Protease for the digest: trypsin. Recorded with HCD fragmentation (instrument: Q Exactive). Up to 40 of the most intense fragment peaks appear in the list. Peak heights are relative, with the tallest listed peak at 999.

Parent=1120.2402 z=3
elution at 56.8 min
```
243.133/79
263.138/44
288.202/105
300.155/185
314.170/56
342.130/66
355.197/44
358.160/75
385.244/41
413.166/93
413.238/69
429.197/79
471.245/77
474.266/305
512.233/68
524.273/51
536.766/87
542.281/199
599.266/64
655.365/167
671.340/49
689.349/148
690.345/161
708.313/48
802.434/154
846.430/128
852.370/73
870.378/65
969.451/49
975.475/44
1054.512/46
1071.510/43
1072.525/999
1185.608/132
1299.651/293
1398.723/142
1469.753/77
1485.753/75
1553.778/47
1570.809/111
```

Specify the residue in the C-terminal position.
R (arginine).

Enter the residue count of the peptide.
The peptide has 32 residues.

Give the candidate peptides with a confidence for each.
ALDLELFPDEAVSSTTVTAVNLPEGVTDGELR, secure

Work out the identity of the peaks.
1072.525 y(10) | 474.266 y(4) | 1299.651 y(12) | 542.281 b(5) | 300.155 b(3) | 655.365 b(6) | 690.345 y(6) | 802.434 b(7) | 1398.723 y(13) | 1185.608 y(11) | 846.430 y(8) | 1570.809 y(15) | 288.202 y(2) | 413.166 PDEA internal | 536.766 y(10)++ | 243.133 LE internal | 471.245 LDLE internal | 1469.753 y(14) | 358.160 DLE internal | 413.238 b(4) | 512.233 PDEAV internal | 342.130 PDE internal | 599.266 PDEAVS internal | 524.273 b(5)-H2O | 1553.778 y(15)-NH3 | 1054.512 y(10)-H2O | 975.475 y(9) | 385.244 a(4)

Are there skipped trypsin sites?
No.